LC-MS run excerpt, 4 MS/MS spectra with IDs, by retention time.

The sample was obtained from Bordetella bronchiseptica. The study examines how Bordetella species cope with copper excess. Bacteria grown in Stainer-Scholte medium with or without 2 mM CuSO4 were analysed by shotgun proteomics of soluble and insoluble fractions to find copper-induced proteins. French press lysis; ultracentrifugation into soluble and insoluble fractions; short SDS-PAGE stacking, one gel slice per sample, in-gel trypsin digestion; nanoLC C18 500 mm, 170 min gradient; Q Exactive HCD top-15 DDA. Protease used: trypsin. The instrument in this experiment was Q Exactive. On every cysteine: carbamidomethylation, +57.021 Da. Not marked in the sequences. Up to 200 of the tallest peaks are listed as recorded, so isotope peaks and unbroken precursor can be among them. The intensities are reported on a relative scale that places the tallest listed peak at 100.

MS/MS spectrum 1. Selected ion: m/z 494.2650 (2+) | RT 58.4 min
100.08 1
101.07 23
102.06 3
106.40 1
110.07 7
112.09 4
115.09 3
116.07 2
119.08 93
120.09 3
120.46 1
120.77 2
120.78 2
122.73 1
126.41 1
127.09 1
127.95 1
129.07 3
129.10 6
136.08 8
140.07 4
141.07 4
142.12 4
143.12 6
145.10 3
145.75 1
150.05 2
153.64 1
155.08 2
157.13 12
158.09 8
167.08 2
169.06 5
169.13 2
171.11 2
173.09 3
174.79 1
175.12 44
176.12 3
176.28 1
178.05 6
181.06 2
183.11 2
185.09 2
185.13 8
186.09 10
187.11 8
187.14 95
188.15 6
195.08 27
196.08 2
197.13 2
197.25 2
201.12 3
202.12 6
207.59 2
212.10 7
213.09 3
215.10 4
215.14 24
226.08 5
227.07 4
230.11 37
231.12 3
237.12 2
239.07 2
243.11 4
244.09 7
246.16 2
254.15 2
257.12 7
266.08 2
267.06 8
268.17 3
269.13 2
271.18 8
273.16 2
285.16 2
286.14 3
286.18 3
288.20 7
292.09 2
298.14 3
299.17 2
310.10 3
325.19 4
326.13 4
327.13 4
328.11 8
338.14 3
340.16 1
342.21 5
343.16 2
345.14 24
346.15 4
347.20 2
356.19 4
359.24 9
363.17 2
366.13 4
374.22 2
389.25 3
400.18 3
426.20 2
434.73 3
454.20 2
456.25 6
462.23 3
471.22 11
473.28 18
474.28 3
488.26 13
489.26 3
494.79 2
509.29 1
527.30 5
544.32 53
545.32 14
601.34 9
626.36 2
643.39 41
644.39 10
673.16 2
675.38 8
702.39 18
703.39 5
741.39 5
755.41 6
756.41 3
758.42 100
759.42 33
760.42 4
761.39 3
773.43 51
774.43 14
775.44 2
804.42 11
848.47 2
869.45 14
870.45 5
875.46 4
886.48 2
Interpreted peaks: [(758.42, "y7"), (544.32, "y5"), (175.12, "y1"), (643.39, "y6"), (230.11, "b2"), (759.42, "y7+i"), (345.14, "b3"), (101.07, "imm. Q"), (473.28, "y4"), (869.45, "y8-NH3"), (545.32, "y5+i"), (157.13, "int. AI-CO"), (644.39, "y6+i"), (186.09, "int. AN"), (359.24, "y3"), (328.11, "b3-NH3"), (158.09, "y1-NH3"), (185.13, "int. AI"), (271.18, "y2-NH3"), (187.11, "int. DV-CO"), (212.10, "b2-H2O"), (244.09, "int. QD"), (257.12, "int. ANA"), (288.20, "y2"), (202.12, "a2"), (456.25, "y4-NH3"), (143.12, "int. VA-CO"), (870.45, "y8-NH3+i"), (741.39, "y7-NH3"), (342.21, "y3-NH3"), (527.30, "y5-NH3"), (356.19, "int. VANA"), (215.10, "int. DV"), (327.13, "b3-H2O"), (760.42, "y7+2i"), (346.15, "b3+i"), (112.09, "imm. R-NH3"), (286.14, "int. DVA"), (434.73, "y8-H2O^2"), (400.18, "int. DVAN"), (213.09, "b2-NH3"), (474.28, "y4+i"), (176.12, "y1+i"), (231.12, "b2+i"), (886.48, "y8"), (285.16, "int. VAN"), (343.16, "int. QDV"), (626.36, "y6-NH3"), (299.17, "int. NAI"), (426.20, "b4-H2O"), (171.11, "int. VA")]
Candidates, best first:
* TQDVANAIR (confidence 99%)
Calculated monoisotopic mass: 986.5145 Da | Precursor mass error: +1.0 ppm

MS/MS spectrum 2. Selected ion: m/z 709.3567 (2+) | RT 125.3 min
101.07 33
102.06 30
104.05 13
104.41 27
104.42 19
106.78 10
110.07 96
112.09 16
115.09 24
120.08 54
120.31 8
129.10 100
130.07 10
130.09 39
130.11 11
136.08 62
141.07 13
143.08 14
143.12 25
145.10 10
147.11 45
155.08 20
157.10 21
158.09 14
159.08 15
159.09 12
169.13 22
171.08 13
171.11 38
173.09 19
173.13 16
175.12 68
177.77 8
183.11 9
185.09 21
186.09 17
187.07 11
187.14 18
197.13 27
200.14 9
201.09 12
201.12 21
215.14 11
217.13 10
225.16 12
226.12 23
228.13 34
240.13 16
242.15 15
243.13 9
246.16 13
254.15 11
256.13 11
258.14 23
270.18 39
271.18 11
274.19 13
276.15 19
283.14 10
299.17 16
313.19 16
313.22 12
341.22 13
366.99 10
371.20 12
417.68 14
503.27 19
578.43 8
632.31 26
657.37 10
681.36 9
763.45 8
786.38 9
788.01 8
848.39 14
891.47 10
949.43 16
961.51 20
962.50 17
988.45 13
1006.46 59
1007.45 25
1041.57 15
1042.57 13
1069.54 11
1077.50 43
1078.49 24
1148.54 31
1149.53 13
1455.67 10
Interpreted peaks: [(175.12, "y1"), (1006.46, "y9"), (1077.50, "y10"), (270.18, "b3"), (171.11, "b2"), (228.13, "int. GVA"), (1148.54, "y11"), (102.06, "imm. E"), (632.31, "y5"), (143.12, "a2"), (1078.49, "y10+i"), (503.27, "y4"), (112.09, "imm. R-NH3"), (949.43, "y8"), (299.17, "int. GVAA"), (242.15, "int. VAA"), (848.39, "y7"), (158.09, "y1-NH3"), (341.22, "b4"), (988.45, "y9-H2O"), (246.16, "y2"), (159.09, "imm. W"), (313.22, "a4")]
Candidates, best first:
* LGVAAGTTDEAWAR (confidence 99%)
Calculated monoisotopic mass: 1416.6997 Da | Precursor mass error: -0.6 ppm

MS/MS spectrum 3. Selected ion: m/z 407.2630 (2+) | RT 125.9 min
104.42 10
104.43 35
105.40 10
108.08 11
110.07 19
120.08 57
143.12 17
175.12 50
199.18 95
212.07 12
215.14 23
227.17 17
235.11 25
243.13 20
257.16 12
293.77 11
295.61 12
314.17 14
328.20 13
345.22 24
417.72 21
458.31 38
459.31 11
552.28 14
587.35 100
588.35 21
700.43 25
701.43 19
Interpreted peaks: [(587.35, "y5"), (199.18, "a2"), (175.12, "y1"), (458.31, "y4"), (700.43, "y6"), (345.22, "y3"), (215.14, "int. LE-CO"), (588.35, "y5+i"), (243.13, "int. LE"), (701.43, "y6+i"), (227.17, "b2"), (314.17, "int. ELA"), (328.20, "y3-NH3"), (257.16, "y2-NH3"), (459.31, "y4+i")]
Candidates, best first:
* LLELAVR (confidence 99%)
Calculated monoisotopic mass: 812.5120 Da | Precursor mass error: -0.7 ppm

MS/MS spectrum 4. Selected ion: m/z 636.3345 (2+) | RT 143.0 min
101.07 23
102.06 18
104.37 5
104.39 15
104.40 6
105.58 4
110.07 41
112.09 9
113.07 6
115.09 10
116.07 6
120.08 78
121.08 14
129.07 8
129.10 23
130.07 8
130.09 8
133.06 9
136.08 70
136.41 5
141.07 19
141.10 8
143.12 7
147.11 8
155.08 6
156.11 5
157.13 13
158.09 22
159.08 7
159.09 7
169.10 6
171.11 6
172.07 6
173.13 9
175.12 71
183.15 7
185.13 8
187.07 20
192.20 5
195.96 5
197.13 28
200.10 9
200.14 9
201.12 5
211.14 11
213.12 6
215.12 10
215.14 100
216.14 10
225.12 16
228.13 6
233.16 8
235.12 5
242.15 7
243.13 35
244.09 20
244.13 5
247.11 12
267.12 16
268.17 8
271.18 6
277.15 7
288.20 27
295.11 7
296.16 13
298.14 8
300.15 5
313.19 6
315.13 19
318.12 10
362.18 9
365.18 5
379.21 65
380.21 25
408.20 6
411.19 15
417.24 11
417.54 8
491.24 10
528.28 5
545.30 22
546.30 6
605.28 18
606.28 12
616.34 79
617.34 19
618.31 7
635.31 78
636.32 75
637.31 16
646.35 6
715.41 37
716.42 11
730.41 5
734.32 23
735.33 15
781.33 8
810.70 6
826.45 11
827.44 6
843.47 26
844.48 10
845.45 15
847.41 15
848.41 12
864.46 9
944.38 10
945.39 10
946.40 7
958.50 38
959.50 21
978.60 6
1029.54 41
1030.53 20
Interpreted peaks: [(215.14, "a2"), (616.34, "y5"), (175.12, "y1"), (1029.54, "y9"), (958.50, "y8"), (715.41, "y6"), (243.13, "b2"), (288.20, "y2"), (843.47, "y7"), (101.07, "imm. Q"), (545.30, "y4"), (158.09, "y1-NH3"), (959.50, "y8+i"), (617.34, "y5+i"), (315.13, "int. ADQ"), (102.06, "a1"), (225.12, "b2-H2O"), (411.19, "b4-H2O"), (296.16, "b3-H2O"), (417.24, "y3"), (716.42, "y6+i"), (216.14, "a2+i"), (844.48, "y7+i"), (112.09, "imm. R-NH3"), (271.18, "y2-NH3"), (300.15, "int. LAD"), (528.28, "y4-NH3"), (244.13, "b2+i")]
Candidates, best first:
* ELADQVAQELR (confidence 99%)
Calculated monoisotopic mass: 1270.6517 Da | Precursor mass error: +2.1 ppm